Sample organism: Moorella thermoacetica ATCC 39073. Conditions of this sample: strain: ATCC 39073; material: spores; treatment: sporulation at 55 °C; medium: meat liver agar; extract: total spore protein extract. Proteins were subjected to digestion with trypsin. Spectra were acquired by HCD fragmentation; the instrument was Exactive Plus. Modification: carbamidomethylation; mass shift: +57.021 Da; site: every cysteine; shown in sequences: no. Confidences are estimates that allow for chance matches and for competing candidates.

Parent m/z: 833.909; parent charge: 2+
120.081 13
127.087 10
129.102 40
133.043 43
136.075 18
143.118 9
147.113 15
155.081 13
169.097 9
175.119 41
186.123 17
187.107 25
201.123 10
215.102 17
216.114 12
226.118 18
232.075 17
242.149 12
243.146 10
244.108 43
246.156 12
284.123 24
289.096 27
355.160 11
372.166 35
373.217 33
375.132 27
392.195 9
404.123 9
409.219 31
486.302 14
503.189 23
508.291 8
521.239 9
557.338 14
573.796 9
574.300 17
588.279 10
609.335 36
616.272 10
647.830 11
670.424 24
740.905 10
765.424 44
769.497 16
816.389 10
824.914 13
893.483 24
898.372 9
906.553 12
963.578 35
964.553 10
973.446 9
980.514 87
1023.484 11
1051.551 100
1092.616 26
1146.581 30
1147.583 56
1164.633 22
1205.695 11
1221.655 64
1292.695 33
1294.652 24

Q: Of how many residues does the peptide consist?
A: 16 residues.

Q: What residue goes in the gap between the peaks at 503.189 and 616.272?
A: Gap 113.083: leucine or isoleucine (L/I), residue mass 113.084.

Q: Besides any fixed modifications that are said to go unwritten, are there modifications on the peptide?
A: No, none.

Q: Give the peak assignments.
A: immonium C(cam) 133.043, immonium Y 136.075, y1+ 175.119, a2+ 187.107, int(VT) 201.123, b2+ 215.102, int(CA) 232.075, int(AGL) 242.149, y2+ 246.156, int(CAG) 289.096, b3+ 375.132, y3-NH3+ 392.195, y3+ 409.219, b5+ 503.189, y4+ 508.291, a6+ 588.279, y5+ 609.335, b6+ 616.272, y7+ 765.424, precursor-H2O++ 824.914, y8+ 893.483, y9+ 980.514, y10+ 1051.551, y11+ 1164.633, y12+ 1221.655, y13+ 1292.695

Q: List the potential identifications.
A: DVCAGLASQGVTVYAR 0.90

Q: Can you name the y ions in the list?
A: y1, y2, y3, y4, y5, y7, y8, y9, y10, y11, y12 and y13.